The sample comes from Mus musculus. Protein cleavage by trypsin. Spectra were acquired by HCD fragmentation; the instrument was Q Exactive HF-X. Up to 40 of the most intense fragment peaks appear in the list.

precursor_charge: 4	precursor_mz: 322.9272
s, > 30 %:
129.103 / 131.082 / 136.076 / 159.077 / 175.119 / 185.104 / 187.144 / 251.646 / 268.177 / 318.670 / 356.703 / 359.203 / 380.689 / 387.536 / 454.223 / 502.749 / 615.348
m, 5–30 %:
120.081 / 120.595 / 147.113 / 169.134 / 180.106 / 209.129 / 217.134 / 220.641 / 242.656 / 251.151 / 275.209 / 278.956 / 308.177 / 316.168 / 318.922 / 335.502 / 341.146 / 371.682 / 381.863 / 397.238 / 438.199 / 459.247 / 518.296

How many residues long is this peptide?
Residues: 10.

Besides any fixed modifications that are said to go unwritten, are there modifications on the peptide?
Modifications to report: none.

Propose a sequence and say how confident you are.
1) KRPFEENRGR (secure, 99%)

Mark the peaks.
120.08,imm. F
175.12,y(1)
251.65,y(4)++
268.18,b(2)-NH3
316.17,y(5)++
318.67,prec-NH3++++
318.92,prec-NH3++++ M+1
335.50,y(8)+++
371.68,y(6)-H2O++
380.69,y(6)++
387.54,y(9)+++
454.22,y(7)++
502.75,y(8)++

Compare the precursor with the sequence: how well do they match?
A theoretical m/z of 322.9272 puts the error at +0.1 ppm.

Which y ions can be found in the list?
y1, y4, y5, y6, y7, y8 and y9.

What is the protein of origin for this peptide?
Heterogeneous nuclear ribonucleoprotein U-like protein 1 (Hnrnpul1, Q8VDM6), residues 173 to 182.

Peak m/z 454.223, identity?
That peak, m/z 454.223, is y(7)++: the last 7 residues (FEENRGR), charge 2+.